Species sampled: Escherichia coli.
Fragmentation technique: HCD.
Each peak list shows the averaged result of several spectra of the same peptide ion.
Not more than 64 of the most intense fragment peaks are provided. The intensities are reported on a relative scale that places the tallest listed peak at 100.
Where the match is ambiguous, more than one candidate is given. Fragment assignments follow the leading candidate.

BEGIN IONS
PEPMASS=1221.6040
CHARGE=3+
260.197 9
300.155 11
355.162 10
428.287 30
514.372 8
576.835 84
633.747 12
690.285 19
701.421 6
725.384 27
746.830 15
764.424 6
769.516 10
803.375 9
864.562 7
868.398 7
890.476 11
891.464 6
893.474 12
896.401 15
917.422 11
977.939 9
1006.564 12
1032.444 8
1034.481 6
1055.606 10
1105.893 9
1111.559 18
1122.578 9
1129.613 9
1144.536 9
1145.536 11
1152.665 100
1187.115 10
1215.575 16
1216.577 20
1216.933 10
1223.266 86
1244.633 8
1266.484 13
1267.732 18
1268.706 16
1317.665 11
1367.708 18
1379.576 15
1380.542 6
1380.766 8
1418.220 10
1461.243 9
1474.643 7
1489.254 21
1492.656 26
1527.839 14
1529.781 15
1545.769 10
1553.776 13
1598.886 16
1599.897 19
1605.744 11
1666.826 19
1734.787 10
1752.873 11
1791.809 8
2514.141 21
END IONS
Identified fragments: 514.372 y4, 1317.665 y22 2+, 893.474 y15-NH3 2+, 1215.575 precursor-H2O 3+
Leading candidate: FANPQEGSVVFDDQIRGPIEFSN(deam)QELDDLIIR - uncertain, 55% or FAN(deam)PQEGSVVFDDQIRGPIEFSNQELDDLIIR - outside chance, 5%
Too few site-determining ions to place the modification firmly.